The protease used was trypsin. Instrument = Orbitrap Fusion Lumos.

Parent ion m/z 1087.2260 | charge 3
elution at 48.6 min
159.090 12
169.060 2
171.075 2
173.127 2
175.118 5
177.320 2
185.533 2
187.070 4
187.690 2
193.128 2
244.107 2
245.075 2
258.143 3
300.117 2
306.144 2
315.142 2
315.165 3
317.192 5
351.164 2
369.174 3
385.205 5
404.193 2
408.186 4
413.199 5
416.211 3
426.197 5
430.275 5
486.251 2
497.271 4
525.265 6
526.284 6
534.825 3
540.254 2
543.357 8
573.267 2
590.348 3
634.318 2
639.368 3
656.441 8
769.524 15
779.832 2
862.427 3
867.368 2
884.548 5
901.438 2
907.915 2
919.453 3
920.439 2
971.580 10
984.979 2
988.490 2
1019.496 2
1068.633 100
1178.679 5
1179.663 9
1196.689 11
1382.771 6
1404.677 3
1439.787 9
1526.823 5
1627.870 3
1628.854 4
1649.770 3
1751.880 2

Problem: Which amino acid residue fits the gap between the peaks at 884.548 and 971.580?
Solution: The difference is 87.032, which corresponds to serine (S), residue mass 87.032.

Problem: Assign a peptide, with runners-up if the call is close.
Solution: EGLSGVATGFEKLDEVTSGWQPSDLIIIAAR (0.99)

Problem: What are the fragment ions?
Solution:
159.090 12 immonium W
169.060 2 b2-H2O
171.075 2 unassigned
173.127 2 unassigned
175.118 5 y1
177.320 2 unassigned
185.533 2 unassigned
187.070 4 b2
187.690 2 unassigned
193.128 2 unassigned
244.107 2 internal-GW
245.075 2 internal-DE
258.143 3 internal-EK
300.117 2 internal-PSD
306.144 2 internal-TGF
315.142 2 internal-WQ
315.165 3 internal-GLSG
317.192 5 y3
351.164 2 unassigned
369.174 3 b4-H2O
385.205 5 unassigned
404.193 2 unassigned
408.186 4 unassigned
413.199 5 internal-PSDL
416.211 3 unassigned
426.197 5 b5-H2O
430.275 5 y4
486.251 2 internal-EKLD
497.271 4 unassigned
525.265 6 b6-H2O
526.284 6 internal-PSDLI
534.825 3 y10++
540.254 2 unassigned
543.357 8 y5
573.267 2 unassigned
590.348 3 unassigned
634.318 2 unassigned
639.368 3 internal-PSDLII
656.441 8 y6
769.524 15 y7
779.832 2 unassigned
862.427 3 unassigned
867.368 2 unassigned
884.548 5 y8
901.438 2 b10-H2O
907.915 2 unassigned
919.453 3 b10
920.439 2 unassigned
971.580 10 y9
984.979 2 unassigned
988.490 2 unassigned
1019.496 2 unassigned
1068.633 100 y10
1178.679 5 y11-H2O
1179.663 9 y11-NH3
1196.689 11 y11
1382.771 6 y12
1404.677 3 b14
1439.787 9 y13
1526.823 5 y14
1627.870 3 y15
1628.854 4 unassigned
1649.770 3 unassigned
1751.880 2 unassigned

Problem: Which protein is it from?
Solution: Replicative DNA helicase (Fjoh_0041, A5FNY6), residues 196 to 226.

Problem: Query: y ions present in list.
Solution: y1, y3, y4, y5, y6, y7, y8, y9, y10, y11, y12, y13, y14 and y15.